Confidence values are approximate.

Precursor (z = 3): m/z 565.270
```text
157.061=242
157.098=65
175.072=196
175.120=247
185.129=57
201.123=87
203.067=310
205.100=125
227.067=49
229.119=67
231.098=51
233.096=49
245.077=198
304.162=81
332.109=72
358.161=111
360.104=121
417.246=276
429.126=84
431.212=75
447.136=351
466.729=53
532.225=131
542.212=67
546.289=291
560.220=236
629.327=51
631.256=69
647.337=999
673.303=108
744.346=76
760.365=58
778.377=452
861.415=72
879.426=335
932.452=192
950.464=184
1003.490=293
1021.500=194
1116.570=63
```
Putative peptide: SDEDIIAATMTELER (confidence 0.99)
Modifications: none
Chemical formula: C69H116N18O29S
Bonds covered: 13 of 14
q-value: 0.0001
Source protein: Phytoene dehydrogenase (PDS, Q6J213)
Location: 431-445
Taxon: Chlamydomonas reinhardtii
Peak labels:
  175.12 y1
  304.16 y2
  417.25 y3
  546.29 y4
  647.34 y5
  778.38 y6
  879.43 y7
  950.46 y8
  1021.50 y9
  203.07 b2
  332.11 b3
  447.14 b4
  560.22 b5
  673.30 b6
  744.35 b7
  629.33 y5-18
  760.37 y6-18
  861.42 y7-18
  431.21 y7-18^2
  932.45 y8-18
  466.73 y8-18^2
  1003.49 y9-18
  1116.57 y10-18
  429.13 b4-18
  542.21 b5-18
  175.07 a2
  532.23 a5
  185.13 internal IA
  201.12 internal DI-28
  205.10 internal TM-28
  227.07 internal DE-18
  229.12 internal DI
  231.10 internal TE
  233.10 internal TM
  245.08 internal DE
  358.16 internal EDI
  360.10 internal DED

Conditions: The sample originates from Chlamydomonas reinhardtii. Mildly lysed cells crosslinked with DMTMM, thylakoids purified and separated by BN-PAGE; LHL4 bands excised, re-crosslinked, in-gel digested; 180 min LC gradient, Orbitrap Exploris 480, stepped HCD, charge 3-8. The proteins underwent trypsin digestion. Data acquired on Orbitrap Exploris 480.